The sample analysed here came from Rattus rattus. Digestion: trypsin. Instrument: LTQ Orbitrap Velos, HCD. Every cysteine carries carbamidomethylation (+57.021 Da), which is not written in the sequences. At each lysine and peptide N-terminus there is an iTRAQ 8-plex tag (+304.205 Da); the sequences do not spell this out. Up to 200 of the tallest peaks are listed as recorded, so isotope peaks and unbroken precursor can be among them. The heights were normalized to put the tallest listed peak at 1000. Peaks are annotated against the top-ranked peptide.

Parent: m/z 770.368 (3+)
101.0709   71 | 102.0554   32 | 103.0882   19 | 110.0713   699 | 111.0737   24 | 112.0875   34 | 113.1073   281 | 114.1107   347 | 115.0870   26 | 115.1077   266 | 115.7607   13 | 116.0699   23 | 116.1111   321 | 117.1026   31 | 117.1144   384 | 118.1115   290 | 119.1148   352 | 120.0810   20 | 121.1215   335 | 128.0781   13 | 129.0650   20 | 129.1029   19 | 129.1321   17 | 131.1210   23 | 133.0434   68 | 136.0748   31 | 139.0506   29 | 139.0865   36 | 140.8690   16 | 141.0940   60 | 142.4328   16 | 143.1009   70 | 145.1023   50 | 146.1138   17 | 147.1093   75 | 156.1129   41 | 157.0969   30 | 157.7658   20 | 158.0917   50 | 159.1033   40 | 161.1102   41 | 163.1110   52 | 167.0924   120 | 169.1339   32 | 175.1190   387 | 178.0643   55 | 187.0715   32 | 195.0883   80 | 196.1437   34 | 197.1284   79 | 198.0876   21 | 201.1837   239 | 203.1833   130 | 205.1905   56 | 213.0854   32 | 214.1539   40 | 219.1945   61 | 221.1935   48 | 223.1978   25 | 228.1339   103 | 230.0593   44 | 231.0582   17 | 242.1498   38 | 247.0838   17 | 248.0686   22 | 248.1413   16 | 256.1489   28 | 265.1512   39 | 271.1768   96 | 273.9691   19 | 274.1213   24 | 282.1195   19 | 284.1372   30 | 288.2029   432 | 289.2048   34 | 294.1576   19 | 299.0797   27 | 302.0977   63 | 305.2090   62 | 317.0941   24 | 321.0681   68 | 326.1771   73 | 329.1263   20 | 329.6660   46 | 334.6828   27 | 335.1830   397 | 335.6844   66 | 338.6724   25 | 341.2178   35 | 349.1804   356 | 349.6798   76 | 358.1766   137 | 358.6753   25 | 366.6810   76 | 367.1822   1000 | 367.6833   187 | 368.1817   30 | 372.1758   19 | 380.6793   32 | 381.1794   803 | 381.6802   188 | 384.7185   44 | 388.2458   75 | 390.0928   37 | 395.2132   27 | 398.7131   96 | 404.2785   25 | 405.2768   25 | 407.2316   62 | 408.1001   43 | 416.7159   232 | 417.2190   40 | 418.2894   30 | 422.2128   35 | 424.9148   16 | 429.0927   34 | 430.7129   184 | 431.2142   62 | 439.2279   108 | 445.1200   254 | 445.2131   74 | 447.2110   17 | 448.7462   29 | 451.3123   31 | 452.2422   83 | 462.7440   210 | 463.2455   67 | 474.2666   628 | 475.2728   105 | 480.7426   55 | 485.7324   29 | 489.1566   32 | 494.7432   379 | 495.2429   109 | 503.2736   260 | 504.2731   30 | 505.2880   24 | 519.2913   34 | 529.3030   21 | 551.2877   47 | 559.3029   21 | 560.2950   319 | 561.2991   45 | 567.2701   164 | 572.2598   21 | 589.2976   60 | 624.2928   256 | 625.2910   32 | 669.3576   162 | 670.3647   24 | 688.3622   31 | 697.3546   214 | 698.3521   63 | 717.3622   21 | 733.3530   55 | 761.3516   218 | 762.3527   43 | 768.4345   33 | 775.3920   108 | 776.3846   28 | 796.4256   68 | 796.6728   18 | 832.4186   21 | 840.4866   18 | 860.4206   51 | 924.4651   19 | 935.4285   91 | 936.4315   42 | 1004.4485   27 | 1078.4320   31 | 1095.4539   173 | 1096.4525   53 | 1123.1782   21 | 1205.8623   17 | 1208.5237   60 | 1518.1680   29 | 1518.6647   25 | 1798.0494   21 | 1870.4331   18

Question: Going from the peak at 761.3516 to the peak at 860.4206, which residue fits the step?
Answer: Delta = 99.0690; match: valine (V) (residue mass 99.0684).

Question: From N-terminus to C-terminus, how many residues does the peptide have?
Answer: Residues: 17.

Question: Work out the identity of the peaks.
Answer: 175.12 y1 +R, 288.20 y2 +I, 474.27 y4 +GE, 589.30 y5 +D, 688.36 y6 +V, 775.39 y7 +S, 935.43 y8 +C, 1095.45 y9 +C, 1208.52 y10 +I, 452.24 b1 +M(ox), 567.27 b2 +D, 624.29 b3 +G, 761.35 b4 +H, 381.18 b4 2+, 860.42 b5 +V, 430.71 b5 2+, 494.74 b6 2+ +Q, 551.29 b7 2+ +L, 158.09 y1-NH3, 271.18 y2-NH3, 572.26 y5-NH3, 1078.43 y9-NH3, 503.27 b2-CH4SO, 560.30 b3-CH4SO, 697.35 b4-CH4SO, 372.18 b4-H2O 2+, 796.43 b5-CH4SO, 485.73 b6-H2O 2+, 733.35 a4, 832.42 a5, 167.09 internal GH-CO, 187.07 internal GE, 195.09 internal GH, 214.15 internal QL-CO, 228.13 internal VQ, 230.06 internal CS-H2O, 242.15 internal QL, 248.07 internal CS, 274.12 internal IC, 294.16 internal GHV, 302.10 internal DGE, 321.07 internal CC, 341.22 internal VQL, 390.09 internal CCS-H2O, 408.10 internal CCS, 422.21 internal GHVQ, 101.07 Q immonium, 102.06 E immonium, 110.07 H immonium, 112.09 R-NH3 immonium, 133.04 C(cam) immonium, 305.21 intact tag, 113.11 reporter ion, 114.11 reporter ion, 115.11 reporter ion, 116.11 reporter ion, 117.10 reporter ion, 117.11 reporter ion, 118.11 reporter ion, 119.11 reporter ion, 121.12 reporter ion, 111.07 H immonium M+1, 231.06 internal CS-H2O M+1, 289.20 y2 M+1, 381.68 b4 2+ M+1, 431.21 b5 2+ M+1, 475.27 y4 M+1, 495.24 b6 2+ M+1, 504.27 b2-CH4SO M+1, 561.30 b3-CH4SO M+1, 625.29 b3 M+1, 698.35 b4-CH4SO M+1, 762.35 b4 M+1, 776.38 y7 M+1, 936.43 y8 M+1, 1096.45 y9 M+1

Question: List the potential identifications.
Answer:
1. M(ox)DGHVQLICCSVDGEIR - very high

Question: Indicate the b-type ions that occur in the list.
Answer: b1, b2, b3, b4, b5, b6 and b7.

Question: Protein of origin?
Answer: BBSome complex member BBS2 (Bbs2, Q99MH9, Rattus norvegicus), residues 299 to 315.